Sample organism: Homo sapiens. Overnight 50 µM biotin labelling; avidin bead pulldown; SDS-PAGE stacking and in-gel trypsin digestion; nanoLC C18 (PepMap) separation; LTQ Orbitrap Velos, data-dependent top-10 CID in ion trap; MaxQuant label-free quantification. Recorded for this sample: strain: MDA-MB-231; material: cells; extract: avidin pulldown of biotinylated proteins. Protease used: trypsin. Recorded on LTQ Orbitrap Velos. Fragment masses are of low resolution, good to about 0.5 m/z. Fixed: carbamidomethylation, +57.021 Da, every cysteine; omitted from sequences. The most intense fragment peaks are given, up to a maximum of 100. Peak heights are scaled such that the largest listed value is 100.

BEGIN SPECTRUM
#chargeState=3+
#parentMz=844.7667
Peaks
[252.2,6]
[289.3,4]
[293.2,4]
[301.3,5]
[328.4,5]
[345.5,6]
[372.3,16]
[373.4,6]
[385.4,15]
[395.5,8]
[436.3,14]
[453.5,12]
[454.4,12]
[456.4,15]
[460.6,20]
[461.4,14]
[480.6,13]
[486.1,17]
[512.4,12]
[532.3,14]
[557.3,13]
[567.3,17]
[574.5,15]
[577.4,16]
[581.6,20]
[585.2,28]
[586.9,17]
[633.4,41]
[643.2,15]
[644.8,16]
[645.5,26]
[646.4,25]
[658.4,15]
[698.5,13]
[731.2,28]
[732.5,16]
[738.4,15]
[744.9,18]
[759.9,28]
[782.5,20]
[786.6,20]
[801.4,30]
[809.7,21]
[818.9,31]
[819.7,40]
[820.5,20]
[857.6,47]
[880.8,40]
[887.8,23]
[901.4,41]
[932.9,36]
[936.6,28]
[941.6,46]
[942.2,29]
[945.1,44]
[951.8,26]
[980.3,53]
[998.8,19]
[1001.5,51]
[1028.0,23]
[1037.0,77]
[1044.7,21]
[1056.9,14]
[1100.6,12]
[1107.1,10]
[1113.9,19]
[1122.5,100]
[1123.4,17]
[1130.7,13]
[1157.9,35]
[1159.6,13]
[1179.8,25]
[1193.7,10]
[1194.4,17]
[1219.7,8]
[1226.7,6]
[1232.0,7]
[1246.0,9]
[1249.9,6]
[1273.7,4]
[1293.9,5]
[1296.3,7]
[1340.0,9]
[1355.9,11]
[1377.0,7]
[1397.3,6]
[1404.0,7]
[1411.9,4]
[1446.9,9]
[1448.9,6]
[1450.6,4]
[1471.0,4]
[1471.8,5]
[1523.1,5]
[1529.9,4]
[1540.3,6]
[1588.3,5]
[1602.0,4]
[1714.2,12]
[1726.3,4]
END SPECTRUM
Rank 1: [Formyl]-FLTALAQDGVINEEALSVTELDR
Estimated confidence: strong
Other contenders: none
PTMs: formylation on the N-terminus
Precursor error: +1.1 ppm
Bond coverage: 14 of 22
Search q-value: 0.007
Taxon: Homo sapiens
Observed mass: 2531.278 Da
Labelled peaks: 532.3 -> y(4)+; 633.4 -> y(5)+; 732.5 -> y(6)+; 819.7 -> y(7)+; 932.9 -> y(8)+; 744.9 -> y(13)++; 880.8 -> y(16)++; 980.3 -> y(18)++; 1037.0 -> y(19)++; 289.3 -> b(2)+; 574.5 -> b(5)+; 645.5 -> b(6)+; 1044.7 -> b(10)+; 1157.9 -> b(11)+; 1529.9 -> b(14)+; 857.6 -> b(16)++; 901.4 -> b(17)++; 1122.5 -> b(21)++; 385.4 -> y(3)-H2O+; 1471.0 -> y(13)-H2O+; 372.3 -> b(3)-H2O+; 941.6 -> b(18)-H2O++; 1056.9 -> b(20)-H2O++; 820.5 -> y(7)+ isotope